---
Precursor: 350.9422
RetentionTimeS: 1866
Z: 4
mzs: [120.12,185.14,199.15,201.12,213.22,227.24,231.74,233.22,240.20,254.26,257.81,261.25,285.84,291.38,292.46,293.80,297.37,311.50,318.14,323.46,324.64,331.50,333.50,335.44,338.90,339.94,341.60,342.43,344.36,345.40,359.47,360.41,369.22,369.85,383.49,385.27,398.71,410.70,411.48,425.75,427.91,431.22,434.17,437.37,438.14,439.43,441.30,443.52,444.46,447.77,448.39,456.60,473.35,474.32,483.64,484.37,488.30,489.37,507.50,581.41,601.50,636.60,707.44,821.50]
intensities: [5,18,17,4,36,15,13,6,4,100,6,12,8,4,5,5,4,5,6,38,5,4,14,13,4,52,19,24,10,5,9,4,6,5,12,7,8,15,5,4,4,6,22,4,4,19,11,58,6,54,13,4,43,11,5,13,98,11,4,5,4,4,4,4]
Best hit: HTRLAGEERGFK
Confidence: outside chance, 35%
Other candidates: IFVM[+15.9949]EAITFSVK [outside chance, 25%]; another sequence or form [uncertain, 40%]
Different peptides fit this precursor.
Matched peaks, assuming the first: 213.22 -> b(6)+++; 254.26 -> y(4)++; 383.49 -> y(6)++ or b(7)++; 507.50 -> y(4)

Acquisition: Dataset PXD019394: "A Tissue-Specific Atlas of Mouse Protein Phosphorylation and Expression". In terms of species, the sample is from Mus musculus. Experimental condition: run type: fraction series; material: brain; extract: whole proteome, in-gel tryptic digest; fraction: 6. Proteins were proteolysed with trypsin. MS/MS on LTQ Orbitrap, fragmentation by CID. Fragment masses are of low resolution, good to about 0.5 m/z.